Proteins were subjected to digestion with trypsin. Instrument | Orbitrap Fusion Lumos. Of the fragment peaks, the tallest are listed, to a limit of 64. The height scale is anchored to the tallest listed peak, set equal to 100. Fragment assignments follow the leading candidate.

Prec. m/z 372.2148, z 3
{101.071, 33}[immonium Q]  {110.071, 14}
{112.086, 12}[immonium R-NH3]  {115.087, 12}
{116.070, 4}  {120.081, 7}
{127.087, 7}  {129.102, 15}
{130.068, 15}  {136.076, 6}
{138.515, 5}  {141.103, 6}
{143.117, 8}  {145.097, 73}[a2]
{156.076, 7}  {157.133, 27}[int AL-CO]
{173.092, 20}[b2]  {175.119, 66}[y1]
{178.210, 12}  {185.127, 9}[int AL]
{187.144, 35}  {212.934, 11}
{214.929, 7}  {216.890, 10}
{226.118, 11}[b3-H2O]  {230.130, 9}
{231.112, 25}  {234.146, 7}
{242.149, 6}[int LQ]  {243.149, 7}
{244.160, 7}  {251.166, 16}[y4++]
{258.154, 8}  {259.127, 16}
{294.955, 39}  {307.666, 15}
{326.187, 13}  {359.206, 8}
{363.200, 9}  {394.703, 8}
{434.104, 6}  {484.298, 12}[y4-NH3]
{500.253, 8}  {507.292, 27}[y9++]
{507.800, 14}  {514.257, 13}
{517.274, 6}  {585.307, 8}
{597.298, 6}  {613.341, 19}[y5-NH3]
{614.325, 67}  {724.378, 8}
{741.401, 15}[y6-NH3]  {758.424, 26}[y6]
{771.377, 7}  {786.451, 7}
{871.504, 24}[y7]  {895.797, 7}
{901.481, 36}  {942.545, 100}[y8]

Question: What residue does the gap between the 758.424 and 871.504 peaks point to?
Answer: They sit 113.080 apart, and that matches leucine or isoleucine (L/I) (residue mass 113.084).

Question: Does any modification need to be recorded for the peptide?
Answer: None.

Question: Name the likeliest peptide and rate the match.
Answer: {"TAALQEGLRR": "confident"}

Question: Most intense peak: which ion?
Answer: What appears at m/z 942.545 is y8, namely the last 8 residues (ALQEGLRR), charge 1+.

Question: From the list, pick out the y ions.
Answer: y1, y4, y6, y7, y8 and y9.

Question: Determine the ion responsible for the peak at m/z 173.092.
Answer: Peak at m/z 173.092, assigned b2: the first 2 residues (TA), charge 1+.